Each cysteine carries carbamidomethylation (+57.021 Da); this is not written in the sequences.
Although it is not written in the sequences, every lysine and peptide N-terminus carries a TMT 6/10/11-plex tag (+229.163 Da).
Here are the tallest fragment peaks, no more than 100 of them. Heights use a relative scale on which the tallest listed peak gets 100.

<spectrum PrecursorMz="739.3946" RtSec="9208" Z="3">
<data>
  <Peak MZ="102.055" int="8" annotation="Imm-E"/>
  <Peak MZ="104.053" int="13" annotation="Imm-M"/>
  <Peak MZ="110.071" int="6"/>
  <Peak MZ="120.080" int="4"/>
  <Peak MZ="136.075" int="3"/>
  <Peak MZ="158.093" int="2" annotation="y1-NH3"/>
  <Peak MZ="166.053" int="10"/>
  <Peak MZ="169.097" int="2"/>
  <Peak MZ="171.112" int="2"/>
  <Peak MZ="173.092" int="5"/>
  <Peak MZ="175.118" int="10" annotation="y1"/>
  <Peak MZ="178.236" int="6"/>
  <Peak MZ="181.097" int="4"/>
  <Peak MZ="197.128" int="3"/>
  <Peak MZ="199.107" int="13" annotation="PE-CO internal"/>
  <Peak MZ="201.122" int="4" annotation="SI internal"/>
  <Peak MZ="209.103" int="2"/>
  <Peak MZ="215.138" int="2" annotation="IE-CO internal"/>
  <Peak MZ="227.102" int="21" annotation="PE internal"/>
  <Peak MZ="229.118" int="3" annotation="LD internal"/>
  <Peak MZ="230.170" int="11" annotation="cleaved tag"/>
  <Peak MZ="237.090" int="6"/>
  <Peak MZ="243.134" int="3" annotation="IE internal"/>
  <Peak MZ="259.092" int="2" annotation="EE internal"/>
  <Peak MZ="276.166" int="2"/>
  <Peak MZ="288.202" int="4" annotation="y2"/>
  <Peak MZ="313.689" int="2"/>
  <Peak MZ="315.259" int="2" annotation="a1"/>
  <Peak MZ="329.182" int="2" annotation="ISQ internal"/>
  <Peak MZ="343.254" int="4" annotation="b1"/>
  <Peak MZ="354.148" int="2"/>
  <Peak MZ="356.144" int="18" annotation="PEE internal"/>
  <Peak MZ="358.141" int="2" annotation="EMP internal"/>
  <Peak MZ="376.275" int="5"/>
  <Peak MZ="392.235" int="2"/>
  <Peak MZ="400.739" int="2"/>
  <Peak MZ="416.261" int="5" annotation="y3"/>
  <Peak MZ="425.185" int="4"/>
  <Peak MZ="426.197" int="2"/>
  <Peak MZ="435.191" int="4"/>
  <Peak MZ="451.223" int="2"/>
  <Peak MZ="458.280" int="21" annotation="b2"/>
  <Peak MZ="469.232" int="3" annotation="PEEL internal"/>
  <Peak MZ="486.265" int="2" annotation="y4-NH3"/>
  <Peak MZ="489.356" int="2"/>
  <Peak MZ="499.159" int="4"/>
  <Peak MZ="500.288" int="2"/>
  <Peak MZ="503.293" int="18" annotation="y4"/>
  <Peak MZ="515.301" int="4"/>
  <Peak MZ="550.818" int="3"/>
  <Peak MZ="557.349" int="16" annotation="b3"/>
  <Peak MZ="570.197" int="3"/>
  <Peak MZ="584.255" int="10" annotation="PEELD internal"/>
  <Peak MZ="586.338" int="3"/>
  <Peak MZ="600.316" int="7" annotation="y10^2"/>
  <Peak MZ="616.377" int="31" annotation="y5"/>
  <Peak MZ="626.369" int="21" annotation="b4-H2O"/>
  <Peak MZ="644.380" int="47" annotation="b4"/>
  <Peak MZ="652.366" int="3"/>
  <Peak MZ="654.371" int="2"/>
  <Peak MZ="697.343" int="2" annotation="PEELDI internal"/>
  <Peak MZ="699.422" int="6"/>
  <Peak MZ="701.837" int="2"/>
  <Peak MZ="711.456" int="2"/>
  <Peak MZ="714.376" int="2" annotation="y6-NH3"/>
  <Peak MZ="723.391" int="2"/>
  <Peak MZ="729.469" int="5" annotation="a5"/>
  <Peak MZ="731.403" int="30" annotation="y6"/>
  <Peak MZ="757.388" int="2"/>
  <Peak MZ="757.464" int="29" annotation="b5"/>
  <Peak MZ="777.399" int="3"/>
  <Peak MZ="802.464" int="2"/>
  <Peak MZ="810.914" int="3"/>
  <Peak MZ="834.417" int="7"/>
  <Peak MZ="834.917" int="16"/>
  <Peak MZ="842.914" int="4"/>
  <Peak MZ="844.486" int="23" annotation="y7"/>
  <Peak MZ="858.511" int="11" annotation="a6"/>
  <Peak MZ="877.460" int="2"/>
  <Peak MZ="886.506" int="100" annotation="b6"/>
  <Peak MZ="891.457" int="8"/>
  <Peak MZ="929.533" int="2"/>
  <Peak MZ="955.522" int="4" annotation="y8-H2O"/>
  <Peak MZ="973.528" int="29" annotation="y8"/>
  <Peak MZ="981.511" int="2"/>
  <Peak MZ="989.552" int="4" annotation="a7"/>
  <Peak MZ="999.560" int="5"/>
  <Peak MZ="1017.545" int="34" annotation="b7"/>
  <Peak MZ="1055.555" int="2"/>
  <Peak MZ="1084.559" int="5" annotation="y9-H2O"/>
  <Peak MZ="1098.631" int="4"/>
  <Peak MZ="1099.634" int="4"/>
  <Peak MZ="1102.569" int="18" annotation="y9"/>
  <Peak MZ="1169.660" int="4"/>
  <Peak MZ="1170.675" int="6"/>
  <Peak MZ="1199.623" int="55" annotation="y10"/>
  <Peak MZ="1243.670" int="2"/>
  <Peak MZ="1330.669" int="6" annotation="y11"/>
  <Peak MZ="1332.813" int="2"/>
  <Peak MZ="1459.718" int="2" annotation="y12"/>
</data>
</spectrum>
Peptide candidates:
1. LDVSIEMPEELDISQLR, probability 99%
Modifications: only the fixed ones
Elemental formula: C93[13C]4H163N22[15N]O33S
Intensity explained: 77%
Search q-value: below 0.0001
Order not fixed by the main ion series: none

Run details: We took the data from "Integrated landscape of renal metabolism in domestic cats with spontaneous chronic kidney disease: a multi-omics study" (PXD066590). The sample was obtained from Felis catus. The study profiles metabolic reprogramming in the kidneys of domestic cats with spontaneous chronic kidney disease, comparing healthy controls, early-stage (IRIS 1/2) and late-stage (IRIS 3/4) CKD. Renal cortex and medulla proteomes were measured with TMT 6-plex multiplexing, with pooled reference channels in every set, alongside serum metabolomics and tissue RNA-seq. Recorded for this sample: material: kidney cortex. Digestion of the proteins employed trypsin. The spectra were recorded on Orbitrap Fusion Lumos.